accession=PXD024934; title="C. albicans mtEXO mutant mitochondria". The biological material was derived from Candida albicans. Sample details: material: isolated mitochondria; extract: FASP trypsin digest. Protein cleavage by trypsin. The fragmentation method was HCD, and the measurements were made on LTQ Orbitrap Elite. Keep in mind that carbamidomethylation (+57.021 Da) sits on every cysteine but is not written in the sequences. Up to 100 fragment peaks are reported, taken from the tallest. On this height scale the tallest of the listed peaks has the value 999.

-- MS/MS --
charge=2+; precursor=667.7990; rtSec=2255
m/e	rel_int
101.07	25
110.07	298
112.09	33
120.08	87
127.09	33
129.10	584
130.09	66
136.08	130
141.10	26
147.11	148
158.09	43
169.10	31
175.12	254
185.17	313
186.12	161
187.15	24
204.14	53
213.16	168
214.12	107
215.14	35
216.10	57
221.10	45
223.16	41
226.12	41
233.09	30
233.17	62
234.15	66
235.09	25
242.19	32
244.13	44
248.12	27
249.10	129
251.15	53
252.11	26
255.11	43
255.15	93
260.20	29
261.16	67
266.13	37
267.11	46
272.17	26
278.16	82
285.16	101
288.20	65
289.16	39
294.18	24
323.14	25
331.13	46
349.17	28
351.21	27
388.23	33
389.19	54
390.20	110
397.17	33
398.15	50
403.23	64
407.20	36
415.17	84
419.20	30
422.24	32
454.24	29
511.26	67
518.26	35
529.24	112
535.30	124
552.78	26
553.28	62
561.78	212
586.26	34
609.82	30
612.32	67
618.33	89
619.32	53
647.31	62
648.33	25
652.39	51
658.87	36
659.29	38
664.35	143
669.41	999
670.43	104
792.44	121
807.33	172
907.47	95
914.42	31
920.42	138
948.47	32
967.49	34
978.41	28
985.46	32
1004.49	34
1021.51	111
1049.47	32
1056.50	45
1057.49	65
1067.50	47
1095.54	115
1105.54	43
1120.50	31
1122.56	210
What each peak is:
y1: 175.12
y3: 403.23
y4: 518.26
y6: 807.33
y7: 920.42
y8: 1057.49
y8++: 529.24
y9++: 586.26
b3: 415.17
y1-NH3: 158.09
b3-H2O: 397.17
b3-NH3: 398.15
precursor-NH3++: 659.29
imm(H): 110.07
imm(R-NH3): 112.09
imm(Y): 136.08
Proposed peptide: YNHLCEDLDR - 0.99
PTMs: only the fixed ones
Molecular formula: C55H83N17O20S
Theoretical neutral mass: 1333.5721 Da
Explained intensity: 19%
Backbone bonds with an ion: 7 of 9
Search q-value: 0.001
Protein: Rgd1p (RGD1, A0A1D8PDP3)
Order not fixed by the main ion series: C5-E6, L8-D9